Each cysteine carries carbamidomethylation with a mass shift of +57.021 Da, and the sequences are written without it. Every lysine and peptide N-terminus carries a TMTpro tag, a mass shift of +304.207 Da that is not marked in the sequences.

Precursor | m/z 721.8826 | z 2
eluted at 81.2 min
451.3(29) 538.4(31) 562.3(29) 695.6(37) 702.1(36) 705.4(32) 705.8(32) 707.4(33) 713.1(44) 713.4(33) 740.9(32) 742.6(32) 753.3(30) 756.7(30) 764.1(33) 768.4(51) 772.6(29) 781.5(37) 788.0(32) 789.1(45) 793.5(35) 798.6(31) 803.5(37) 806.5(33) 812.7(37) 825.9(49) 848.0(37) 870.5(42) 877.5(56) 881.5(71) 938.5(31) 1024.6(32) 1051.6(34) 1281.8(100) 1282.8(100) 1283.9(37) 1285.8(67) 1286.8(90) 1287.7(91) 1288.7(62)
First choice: NFAMIGLGCR
Assignment confidence: confident
Chemical formula: C56[13C]7H104N16[15N]2O16S2
Matched intensity: 23%
Bonds covered: 7 of 9
Measured neutral mass: 1441.751 Da
Order taken from the database: G8-R10
Ion assignments:
mz,ion
562.3,y5
806.5,y7
877.5,y8
1024.6,y9
768.4,b4
881.5,b5
938.5,b6
1051.6,b7
538.4,a2
713.1,prec-H2O 2+

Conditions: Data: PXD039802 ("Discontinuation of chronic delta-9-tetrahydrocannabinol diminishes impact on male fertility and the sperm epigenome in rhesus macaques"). The analysed material came from Macaca mulatta. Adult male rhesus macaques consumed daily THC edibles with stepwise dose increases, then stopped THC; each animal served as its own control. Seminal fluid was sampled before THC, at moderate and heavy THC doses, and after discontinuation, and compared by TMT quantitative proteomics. Experimental condition: run type: fraction series; material: seminal fluid; mixed conditions: pre-THC, moderate THC, heavy THC and post-discontinuation samples plus pooled reference. Proteins were subjected to digestion with trypsin. The instrument was Orbitrap Fusion. Low-resolution MS/MS; allow 0.5 m/z on fragment masses.